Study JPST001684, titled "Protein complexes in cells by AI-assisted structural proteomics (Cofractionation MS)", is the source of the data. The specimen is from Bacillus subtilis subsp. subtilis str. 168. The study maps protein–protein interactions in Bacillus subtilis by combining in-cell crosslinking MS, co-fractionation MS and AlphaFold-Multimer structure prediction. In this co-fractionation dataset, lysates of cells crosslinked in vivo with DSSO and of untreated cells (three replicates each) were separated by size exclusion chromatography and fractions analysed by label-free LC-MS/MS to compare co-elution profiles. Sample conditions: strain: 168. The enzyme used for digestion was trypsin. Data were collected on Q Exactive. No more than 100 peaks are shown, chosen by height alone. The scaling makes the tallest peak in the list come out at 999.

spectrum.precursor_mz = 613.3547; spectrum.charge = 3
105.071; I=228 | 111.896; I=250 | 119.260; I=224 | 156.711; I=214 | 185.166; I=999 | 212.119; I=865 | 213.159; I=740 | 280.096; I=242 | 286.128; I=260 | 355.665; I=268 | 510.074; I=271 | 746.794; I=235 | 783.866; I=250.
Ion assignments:
b2 213.16
a2 185.17
Rank 1: VLILDEPTRGVDVGAKR
How sure: tentative, 60%
Measured neutral mass: 1837.042 Da